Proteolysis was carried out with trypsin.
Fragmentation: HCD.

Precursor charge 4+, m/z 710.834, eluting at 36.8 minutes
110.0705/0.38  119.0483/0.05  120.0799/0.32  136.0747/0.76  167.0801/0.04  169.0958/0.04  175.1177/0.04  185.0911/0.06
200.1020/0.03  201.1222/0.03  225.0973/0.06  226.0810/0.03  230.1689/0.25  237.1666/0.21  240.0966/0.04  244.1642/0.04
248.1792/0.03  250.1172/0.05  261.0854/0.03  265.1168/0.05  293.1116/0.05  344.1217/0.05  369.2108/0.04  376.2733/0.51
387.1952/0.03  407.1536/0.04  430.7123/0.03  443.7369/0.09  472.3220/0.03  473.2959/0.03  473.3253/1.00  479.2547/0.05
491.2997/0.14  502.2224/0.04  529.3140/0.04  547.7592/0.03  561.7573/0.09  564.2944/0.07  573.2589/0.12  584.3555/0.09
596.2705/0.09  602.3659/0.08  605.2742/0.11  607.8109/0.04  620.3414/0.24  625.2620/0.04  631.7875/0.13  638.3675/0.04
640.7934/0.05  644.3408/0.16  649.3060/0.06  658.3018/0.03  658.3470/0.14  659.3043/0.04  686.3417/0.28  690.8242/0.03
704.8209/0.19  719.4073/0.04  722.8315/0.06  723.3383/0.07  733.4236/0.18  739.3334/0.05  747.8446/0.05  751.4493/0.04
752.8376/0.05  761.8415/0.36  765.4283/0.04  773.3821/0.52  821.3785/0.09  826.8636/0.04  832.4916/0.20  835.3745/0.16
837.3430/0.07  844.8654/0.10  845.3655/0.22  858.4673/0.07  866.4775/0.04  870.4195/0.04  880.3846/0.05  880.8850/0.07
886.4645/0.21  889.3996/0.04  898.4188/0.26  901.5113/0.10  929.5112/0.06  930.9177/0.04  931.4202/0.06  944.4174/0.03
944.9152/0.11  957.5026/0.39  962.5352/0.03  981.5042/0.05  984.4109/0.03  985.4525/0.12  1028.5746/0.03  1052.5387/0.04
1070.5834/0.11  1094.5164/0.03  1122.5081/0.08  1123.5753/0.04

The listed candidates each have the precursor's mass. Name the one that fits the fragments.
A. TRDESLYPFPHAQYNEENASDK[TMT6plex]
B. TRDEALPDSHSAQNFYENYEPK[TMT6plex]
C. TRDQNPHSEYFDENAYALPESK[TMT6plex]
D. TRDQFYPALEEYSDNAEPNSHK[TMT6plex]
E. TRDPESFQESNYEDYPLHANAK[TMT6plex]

B = TRDEALPDSHSAQNFYENYEPK[TMT6plex]. The counts of b and y ions that match are 4 for A, 17 for B, 2 for C, 1 for D and 1 for E.

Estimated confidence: 99%
Matched peaks: 110.0705 imm. H; 120.0799 imm. F; 136.0747 imm. Y; 200.1020 internal-AQ; 225.0973 internal-SH; 230.1689 cleaved tag; 237.1666 y2++; 265.1168 internal-YE-CO; 293.1116 internal-YE; 376.2733 y1+; 407.1536 internal-YEN; 473.3253 y2+; 502.2224 b4+; 561.7573 b10++; 573.2589 b5+; 584.3555 y3-H2O+; 596.2705 b11-H2O++; 602.3659 y3+; 605.2742 b11++; 631.7875 b12-H2O++; 640.7934 b12++; 658.3470 a6+; 686.3417 b6+; 704.8209 b13++; 752.8376 b14-H2O++; 761.8415 b14++; 765.4283 y4+; 826.8636 b15-NH3++; 835.3745 b15++; 870.4195 a8+; 898.4188 b8+; 985.4525 b9+; 1094.5164 a10+; 1122.5081 b10+